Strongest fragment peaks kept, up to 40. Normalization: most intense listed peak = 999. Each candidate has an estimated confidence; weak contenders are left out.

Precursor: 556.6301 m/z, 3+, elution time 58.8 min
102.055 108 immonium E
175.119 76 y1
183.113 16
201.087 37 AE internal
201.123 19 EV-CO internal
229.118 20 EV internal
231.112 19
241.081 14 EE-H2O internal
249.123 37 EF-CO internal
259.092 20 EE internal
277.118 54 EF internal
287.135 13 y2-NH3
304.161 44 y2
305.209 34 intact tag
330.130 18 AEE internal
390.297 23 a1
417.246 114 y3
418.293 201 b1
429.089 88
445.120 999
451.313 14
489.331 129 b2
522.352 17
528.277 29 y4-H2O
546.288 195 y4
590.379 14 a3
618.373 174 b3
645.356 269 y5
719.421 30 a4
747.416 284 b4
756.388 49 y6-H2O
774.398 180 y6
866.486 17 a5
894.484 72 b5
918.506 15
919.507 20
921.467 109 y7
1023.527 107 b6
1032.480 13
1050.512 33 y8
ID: (itraq8)-IAEEFEVELER
Match confidence: 99%
Formula: C67[13C]7H118N17[15N]O25
Calculated monoisotopic mass: 1666.8721 Da
Share of listed intensity explained: 68%
Bond coverage: 10 of 10
From protein: Pyruvate carboxylase, mitochondrial (Pc, P52873)

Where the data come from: Origin (species): Rattus rattus. Experimental condition: material: INS-1E insulinoma cells; strain: INS-1E. Digest: trypsin. Peptides were fragmented with HCD and the spectra were recorded on LTQ Orbitrap Velos.